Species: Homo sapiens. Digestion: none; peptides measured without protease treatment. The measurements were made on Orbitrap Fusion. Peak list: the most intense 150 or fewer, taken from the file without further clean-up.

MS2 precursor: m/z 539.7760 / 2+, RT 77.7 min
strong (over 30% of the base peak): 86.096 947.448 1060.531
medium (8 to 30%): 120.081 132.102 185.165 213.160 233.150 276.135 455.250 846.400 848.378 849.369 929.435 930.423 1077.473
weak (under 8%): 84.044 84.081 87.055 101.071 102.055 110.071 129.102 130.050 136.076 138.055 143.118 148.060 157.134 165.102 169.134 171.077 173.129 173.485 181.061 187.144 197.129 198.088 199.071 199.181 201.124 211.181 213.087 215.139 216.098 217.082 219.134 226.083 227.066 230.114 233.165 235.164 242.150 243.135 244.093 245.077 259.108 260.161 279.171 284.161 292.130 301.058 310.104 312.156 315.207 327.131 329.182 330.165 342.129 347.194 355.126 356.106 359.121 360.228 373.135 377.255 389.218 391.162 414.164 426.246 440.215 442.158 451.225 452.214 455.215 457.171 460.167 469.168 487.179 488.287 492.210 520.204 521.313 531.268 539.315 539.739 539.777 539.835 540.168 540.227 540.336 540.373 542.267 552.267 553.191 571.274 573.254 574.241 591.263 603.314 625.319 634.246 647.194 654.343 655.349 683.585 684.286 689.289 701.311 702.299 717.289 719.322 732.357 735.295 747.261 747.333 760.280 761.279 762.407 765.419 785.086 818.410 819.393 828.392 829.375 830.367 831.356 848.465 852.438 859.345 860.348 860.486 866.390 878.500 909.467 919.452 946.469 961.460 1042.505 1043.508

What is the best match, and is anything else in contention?
#1 VLFQDENTL, probability 0.99

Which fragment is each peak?
m/z 132.102: y1 +L
m/z 233.150: y2 +T
m/z 347.194: y3 +N
m/z 591.263: y5 +DE
m/z 719.322: y6 +Q
m/z 866.390: y7 +F
m/z 213.160: b2 +VL
m/z 360.228: b3 +F
m/z 488.287: b4 +Q
m/z 603.314: b5 +D
m/z 732.357: b6 +E
m/z 846.400: b7 +N
m/z 947.448: b8 +T
m/z 215.139: y2-H2O
m/z 329.182: y3-H2O
m/z 330.165: y3-NH3
m/z 573.254: y5-H2O
m/z 574.241: y5-NH3
m/z 701.311: y6-H2O
m/z 702.299: y6-NH3
m/z 848.378: y7-H2O
m/z 849.369: y7-NH3
m/z 961.460: y8-H2O
m/z 828.392: b7-H2O
m/z 829.375: b7-NH3
m/z 929.435: b8-H2O
m/z 930.423: b8-NH3
m/z 185.165: a2
m/z 818.410: a7
m/z 919.452: a8
m/z 539.777: p²⁺
m/z 198.088: internal NT-H2O
m/z 216.098: internal NT
m/z 217.082: internal DE-CO
m/z 227.066: internal DE-H2O
m/z 244.093: internal QD
m/z 245.077: internal DE
m/z 276.135: internal FQ
m/z 355.126: internal QDE-H2O
m/z 359.121: internal DEN
m/z 373.135: internal QDE
m/z 389.218: internal LFQ
m/z 391.162: internal FQD
m/z 460.167: internal DENT
m/z 487.179: internal QDEN
m/z 520.204: internal FQDE
m/z 84.044: imm E-H2O
m/z 86.096: imm L/I
m/z 87.055: imm N
m/z 101.071: imm Q
m/z 102.055: imm E
m/z 120.081: imm F